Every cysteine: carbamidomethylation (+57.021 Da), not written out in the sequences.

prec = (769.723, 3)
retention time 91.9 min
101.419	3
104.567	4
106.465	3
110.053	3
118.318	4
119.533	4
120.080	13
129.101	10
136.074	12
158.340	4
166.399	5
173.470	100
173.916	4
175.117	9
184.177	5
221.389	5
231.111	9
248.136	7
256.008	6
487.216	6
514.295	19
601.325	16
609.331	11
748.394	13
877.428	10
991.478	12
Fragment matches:
514.30	y4
601.33	y5
748.39	y6
120.08	Imm-F
991.48	y8
877.43	y7
175.12	y1
248.14	a2
487.22	b4-NH3
Hits: {"QFLDLLKEDDVNEFSPELR": "90%"}
Modifications: none; Monoisotopic mass: 2306.1430 Da; Share of listed intensity explained: 35%; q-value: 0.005; Order not fixed by the main ion series: Q1-V11, P16-L18

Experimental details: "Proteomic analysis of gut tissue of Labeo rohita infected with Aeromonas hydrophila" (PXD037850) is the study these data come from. Organism: Labeo rohita. Conditions of this sample: material: intestine tissue; treatment: vehicle (PBS injection); time: 48 hours post infection. The proteins underwent trypsin digestion. Acquired on Orbitrap Fusion with HCD.